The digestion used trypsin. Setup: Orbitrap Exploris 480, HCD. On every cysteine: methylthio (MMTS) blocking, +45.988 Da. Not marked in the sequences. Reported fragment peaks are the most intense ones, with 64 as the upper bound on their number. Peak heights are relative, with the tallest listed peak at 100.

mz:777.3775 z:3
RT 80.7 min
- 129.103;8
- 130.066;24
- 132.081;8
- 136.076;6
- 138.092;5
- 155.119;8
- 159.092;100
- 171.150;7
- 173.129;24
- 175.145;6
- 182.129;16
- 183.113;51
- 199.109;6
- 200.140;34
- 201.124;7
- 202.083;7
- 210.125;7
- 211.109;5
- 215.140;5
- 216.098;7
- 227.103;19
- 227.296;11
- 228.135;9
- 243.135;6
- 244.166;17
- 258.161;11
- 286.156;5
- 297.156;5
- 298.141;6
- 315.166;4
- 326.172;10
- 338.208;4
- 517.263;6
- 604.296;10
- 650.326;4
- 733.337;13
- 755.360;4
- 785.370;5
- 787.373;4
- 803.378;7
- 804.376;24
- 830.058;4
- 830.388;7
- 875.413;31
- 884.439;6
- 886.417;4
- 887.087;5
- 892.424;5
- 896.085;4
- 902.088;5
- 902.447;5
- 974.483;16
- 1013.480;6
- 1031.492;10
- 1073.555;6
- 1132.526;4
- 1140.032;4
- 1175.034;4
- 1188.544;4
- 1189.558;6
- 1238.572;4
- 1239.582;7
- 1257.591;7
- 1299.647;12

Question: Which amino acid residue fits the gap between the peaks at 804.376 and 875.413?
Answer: A gap of 71.037 fits alanine (A), residue mass 71.037.

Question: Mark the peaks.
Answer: 875.413 -> y9 | 804.376 -> y8 | 244.166 -> y2 | 974.483 -> y10 | 733.337 -> y7 | 1299.647 -> y13 | 1031.492 -> b10 | 326.172 -> int(VEP) | 604.296 -> y6 | 129.103 -> y1-H2O | 1239.582 -> b12-H2O | 1257.591 -> b12 | 803.378 -> b8 | 1073.555 -> y11 | 243.135 -> b2 | 1013.480 -> b10-H2O | 884.439 -> b9-H2O | 517.263 -> y5 | 902.447 -> b9 | 785.370 -> b8-H2O | 215.140 -> a2 | 650.326 -> y13++

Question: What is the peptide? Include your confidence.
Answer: {"LESVDTSAVEPEVVAAESGSEPK": 0.99}

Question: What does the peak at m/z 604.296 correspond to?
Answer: Identity of m/z 604.296: y6 - the last 6 residues (SGSEPK), charge 1+.

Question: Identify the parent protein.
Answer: Translocase of chloroplast 159, chloroplastic (TOC159, O81283), residues 312 to 334; the same sequence is also encoded elsewhere (other genes: 1).

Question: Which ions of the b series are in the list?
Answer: b2, b8, b9, b10 and b12.

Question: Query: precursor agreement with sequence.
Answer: Error in ppm: -2.8 (calculated m/z 777.3797).